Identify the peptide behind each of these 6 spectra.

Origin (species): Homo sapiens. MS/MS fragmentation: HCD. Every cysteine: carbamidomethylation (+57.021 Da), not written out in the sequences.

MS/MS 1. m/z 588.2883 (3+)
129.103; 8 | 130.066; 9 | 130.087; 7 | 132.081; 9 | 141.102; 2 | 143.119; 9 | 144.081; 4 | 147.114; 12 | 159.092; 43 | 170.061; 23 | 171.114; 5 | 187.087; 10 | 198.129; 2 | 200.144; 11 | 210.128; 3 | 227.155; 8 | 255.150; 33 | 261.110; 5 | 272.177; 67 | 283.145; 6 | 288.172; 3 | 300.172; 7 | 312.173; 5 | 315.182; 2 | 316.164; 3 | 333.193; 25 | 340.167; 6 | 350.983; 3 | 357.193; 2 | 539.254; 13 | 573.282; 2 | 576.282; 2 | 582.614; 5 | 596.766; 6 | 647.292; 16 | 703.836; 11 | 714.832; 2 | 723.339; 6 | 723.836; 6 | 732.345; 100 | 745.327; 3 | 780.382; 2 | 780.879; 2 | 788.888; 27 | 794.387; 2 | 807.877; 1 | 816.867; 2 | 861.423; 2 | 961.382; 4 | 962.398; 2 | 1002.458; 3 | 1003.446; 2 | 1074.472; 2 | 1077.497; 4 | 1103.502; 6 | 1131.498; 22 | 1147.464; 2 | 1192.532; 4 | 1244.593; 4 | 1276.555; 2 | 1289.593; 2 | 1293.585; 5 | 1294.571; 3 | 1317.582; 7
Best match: WIGLTDSERENEWK
ID confidence: 99%
Formula: C78H115N21O26 | Calculated mass: 1761.8322 Da | Matched intensity: 65%
Interpreted peaks:
129.103  y1-H2O
130.087  y1-NH3
143.119  int IG-CO
147.114  y1
159.092  immonium W
171.114  int IG
272.177  a2
300.172  b2
315.182  y2-H2O
316.164  y2-NH3
333.193  y2
357.193  b3
539.254  y8²⁺
576.282  y4
582.614  p-NH3³⁺
596.766  y9²⁺
647.292  y10²⁺
703.836  y11²⁺
723.339  y12-H2O²⁺
723.836  y12-NH3²⁺
732.345  y12²⁺
780.382  y13-NH3²⁺
780.879  y13-NH3²⁺ 13C
788.888  y13²⁺
861.423  y6
1077.497  y8
1192.532  y9
1276.555  y10-NH3
1293.585  y10

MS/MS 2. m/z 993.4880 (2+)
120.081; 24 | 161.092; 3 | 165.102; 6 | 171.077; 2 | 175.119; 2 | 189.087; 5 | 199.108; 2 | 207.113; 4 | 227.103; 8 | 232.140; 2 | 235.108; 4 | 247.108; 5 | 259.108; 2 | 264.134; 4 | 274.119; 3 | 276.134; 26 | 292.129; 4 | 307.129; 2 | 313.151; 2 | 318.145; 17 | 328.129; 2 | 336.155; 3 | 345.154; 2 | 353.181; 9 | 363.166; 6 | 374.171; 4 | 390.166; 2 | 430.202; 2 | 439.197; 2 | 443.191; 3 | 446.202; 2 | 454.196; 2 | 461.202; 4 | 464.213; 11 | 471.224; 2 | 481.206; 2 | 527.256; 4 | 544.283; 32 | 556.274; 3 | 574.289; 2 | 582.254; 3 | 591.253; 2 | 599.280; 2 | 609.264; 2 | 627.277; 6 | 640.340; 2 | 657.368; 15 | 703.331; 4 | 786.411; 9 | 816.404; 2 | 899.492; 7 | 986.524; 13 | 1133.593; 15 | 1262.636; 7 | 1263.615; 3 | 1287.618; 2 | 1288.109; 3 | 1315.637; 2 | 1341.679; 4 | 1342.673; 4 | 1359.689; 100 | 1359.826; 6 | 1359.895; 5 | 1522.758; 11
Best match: TSFQYPEFSIELPNTGR
ID confidence: 99%
Formula: C90H132N22O29 | Calculated mass: 1984.9531 Da | Matched intensity: 85%
Interpreted peaks:
120.081  immonium F
161.092  a2
171.077  b2-H2O
175.119  y1
189.087  b2
199.108  int PE-CO
207.113  int SF-CO
227.103  int PE
232.140  y2
235.108  int SF
264.134  int QY-CO
276.134  int FQ
292.129  int QY
313.151  int PNT
318.145  b3-H2O
336.155  b3
345.154  int SFQ-H2O
363.166  int SFQ
374.171  int PEF
390.166  int YPE
430.202  y4-NH3
439.197  int FQY
446.202  b4-H2O
461.202  int PEFS
464.213  b4
527.256  y5-NH3
544.283  y5
574.289  int PEFSI
599.280  a5
609.264  b5-H2O
627.277  b5
640.340  y6-NH3
657.368  y6
703.331  int PEFSIE
786.411  y7
899.492  y8
986.524  y9
1133.593  y10
1262.636  y11
1341.679  y12-H2O
1342.673  y12-NH3
1359.689  y12
1522.758  y13

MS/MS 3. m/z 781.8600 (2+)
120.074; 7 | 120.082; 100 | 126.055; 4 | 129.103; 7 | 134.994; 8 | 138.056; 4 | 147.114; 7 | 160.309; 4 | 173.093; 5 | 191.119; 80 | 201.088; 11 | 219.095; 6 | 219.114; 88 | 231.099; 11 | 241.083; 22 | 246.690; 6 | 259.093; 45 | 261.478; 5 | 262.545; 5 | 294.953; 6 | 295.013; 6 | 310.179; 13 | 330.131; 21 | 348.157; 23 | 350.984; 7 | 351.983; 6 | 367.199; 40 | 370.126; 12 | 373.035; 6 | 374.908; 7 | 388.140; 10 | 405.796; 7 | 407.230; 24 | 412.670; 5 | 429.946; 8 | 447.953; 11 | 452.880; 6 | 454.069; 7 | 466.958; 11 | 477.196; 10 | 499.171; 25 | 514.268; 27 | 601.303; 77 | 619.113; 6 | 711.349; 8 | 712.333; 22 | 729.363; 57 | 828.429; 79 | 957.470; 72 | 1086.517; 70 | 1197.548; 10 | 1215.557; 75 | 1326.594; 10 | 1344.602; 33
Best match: FAEEEEVQSFGYK
ID confidence: 99%
Formula: C71H99N15O25 | Calculated mass: 1561.6937 Da | Matched intensity: 84%
Interpreted peaks:
120.082  immonium F
129.103  y1-H2O
147.114  y1
173.093  int AE-CO
191.119  a2
201.088  int AE
219.114  b2
231.099  int EE-CO
241.083  int EE-H2O
259.093  int EE
310.179  y2
330.131  int AEE
348.157  b3
367.199  y3
370.126  int EEE-H2O
388.140  int EEE
477.196  b4
514.268  y4
601.303  y5
711.349  y6-H2O
712.333  y6-NH3
729.363  y6
828.429  y7
957.470  y8
1086.517  y9
1197.548  y10-H2O
1215.557  y10
1326.594  y11-H2O
1344.602  y11

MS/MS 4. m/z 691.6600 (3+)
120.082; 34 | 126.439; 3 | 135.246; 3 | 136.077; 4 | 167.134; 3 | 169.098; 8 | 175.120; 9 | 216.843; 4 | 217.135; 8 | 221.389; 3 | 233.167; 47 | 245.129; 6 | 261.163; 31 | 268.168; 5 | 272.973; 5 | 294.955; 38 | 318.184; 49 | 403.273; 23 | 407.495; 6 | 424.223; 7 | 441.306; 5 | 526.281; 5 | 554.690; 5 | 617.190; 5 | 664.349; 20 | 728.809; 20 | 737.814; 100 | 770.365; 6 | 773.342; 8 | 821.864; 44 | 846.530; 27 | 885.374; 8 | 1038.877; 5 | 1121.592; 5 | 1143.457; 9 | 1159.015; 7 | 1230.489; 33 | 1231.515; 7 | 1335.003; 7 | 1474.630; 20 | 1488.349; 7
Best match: FLGLPAPFSEEDEDDVHR
ID confidence: 99%
Formula: C92H133N23O32 | Calculated mass: 2071.9487 Da | Matched intensity: 68%
Interpreted peaks:
120.082  immonium F
169.098  int PA
175.120  y1
217.135  int PF-CO
233.167  a2
245.129  int PF
261.163  b2
268.168  int GLP
318.184  b3
526.281  y4
728.809  y12-H2O²⁺
737.814  y12²⁺
773.342  y13²⁺
821.864  y14²⁺
885.374  y7
1143.457  y9
1230.489  y10
1474.630  y12

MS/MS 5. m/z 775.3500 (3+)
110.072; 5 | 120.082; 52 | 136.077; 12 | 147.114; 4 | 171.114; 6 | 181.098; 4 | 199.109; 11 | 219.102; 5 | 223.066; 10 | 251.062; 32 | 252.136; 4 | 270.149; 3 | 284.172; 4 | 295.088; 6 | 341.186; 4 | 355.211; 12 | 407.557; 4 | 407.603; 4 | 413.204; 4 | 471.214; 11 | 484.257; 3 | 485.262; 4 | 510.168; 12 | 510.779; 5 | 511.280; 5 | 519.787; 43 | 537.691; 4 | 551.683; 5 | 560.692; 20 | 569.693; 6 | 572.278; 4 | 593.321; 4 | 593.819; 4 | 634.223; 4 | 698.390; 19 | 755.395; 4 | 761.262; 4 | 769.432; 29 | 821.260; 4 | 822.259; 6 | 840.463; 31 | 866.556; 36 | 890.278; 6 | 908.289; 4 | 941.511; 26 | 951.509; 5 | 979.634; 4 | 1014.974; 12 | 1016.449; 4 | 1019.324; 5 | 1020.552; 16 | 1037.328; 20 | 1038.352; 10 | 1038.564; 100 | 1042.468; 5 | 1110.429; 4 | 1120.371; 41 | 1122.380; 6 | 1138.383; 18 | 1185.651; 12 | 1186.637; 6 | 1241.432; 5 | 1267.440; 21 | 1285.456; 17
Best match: [Acetyl]-HPCPQCSETFPTAATLEAHK
ID confidence: 90%
Formula: C99H150N28O33S2 | Calculated mass: 2323.0362 Da | Matched intensity: 48%
Interpreted peaks:
110.072  immonium H
120.082  immonium F
147.114  y1
171.114  int PT-CO
181.098  int PT-H2O
199.109  int PT
284.172  y2
341.186  y6-NH3²⁺
355.211  y3
484.257  y4
510.779  y10-H2O²⁺
511.280  y10-H2O²⁺ 13C
519.787  y10²⁺
593.321  y11²⁺
593.819  y11²⁺ 13C
698.390  y6
769.432  y7
840.463  y8
941.511  y9
1020.552  y10-H2O
1038.564  y10

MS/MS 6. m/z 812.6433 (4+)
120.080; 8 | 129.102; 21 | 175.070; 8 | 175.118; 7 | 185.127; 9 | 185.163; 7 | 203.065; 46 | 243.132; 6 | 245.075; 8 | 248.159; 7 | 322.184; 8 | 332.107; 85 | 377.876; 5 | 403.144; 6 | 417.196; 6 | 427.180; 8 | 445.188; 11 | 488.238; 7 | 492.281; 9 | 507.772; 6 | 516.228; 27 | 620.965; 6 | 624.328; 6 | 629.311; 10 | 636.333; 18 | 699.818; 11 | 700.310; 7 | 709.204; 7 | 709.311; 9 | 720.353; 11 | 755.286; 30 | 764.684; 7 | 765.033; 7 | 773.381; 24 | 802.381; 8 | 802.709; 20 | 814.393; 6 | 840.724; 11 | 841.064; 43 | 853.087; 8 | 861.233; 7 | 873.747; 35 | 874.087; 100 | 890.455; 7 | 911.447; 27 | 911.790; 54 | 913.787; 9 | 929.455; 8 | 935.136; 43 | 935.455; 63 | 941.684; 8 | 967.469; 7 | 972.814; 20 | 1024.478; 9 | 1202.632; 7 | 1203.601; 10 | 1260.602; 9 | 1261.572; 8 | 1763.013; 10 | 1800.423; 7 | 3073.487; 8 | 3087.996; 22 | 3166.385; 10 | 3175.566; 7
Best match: SDELALVDLDEDKLKGETM[Oxidation]DLQHGSPFTK
ID confidence: 90%
Formula: C139H223N35O52S | Calculated mass: 3246.5602 Da | Matched intensity: 57%
Interpreted peaks:
120.080  immonium F
129.102  y1-H2O
175.070  a2
185.127  int LA
203.065  b2
243.132  int EL
245.075  int DE
248.159  y2
332.107  b3
417.196  a4
427.180  b4-H2O
445.188  b4
492.281  y4
507.772  y9²⁺
516.228  b5
629.311  b6
636.333  y6
764.684  y20³⁺
773.381  y7
802.381  y21³⁺
802.709  y21³⁺ 13C
840.724  y22³⁺
873.747  y23³⁺
874.087  y23³⁺ 13C
911.447  y24³⁺
935.136  y25³⁺
972.814  y26³⁺
1260.602  y22²⁺